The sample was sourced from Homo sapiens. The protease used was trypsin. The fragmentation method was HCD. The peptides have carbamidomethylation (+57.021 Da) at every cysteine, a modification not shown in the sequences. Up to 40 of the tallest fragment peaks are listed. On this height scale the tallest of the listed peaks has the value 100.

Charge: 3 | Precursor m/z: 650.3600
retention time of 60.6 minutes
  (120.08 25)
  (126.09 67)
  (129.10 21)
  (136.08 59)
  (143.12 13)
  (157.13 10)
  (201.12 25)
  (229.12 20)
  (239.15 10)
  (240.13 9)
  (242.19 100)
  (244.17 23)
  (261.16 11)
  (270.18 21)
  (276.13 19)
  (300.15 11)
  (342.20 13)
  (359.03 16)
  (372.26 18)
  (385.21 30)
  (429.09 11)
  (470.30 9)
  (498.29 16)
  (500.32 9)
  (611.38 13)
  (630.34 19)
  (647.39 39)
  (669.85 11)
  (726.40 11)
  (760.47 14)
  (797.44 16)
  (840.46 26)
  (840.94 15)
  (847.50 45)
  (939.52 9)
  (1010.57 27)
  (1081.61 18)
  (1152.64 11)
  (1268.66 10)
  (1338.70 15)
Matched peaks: 244.17: y2 | 372.26: y3 | 500.32: y4 | 647.39: y5 | 760.47: y6 | 847.50: y7 | 1010.57: y8 | 1081.61: y9 | 1152.64: y10 | 1338.70: y12 | 669.85: y12 2+ | 726.40: y13 2+ | 840.46: y15 2+ | 270.18: b2 | 385.21: b3 | 498.29: b4 | 611.38: b5 | 797.44: b7 | 939.52: b9 | 129.10: y1-H2O | 143.12: a1 | 242.19: a2 | 470.30: a4 | 201.12: int SI | 229.12: int DI | 261.16: int IF | 276.13: int FQ | 300.15: int IAD | 342.20: int DII | 120.08: Imm-F | 136.08: Imm-Y
Best match: [Acetyl]-KVDIIADAAYSIFQKPK (firm, 99%)
Modified residues: acetylation on the N-terminus; Molecular formula: C91H145N21O26; Calculated mass: 1948.0670 Da; Protein match: Hydroxysteroid dehydrogenase-like protein 2 (HSDL2, Q6YN16); Location: 220-236; Taxon: Homo sapiens; Precursor neutral mass: 1948.058 Da; Stretches of unproven order: K1-V2, A6-D7, P16-K17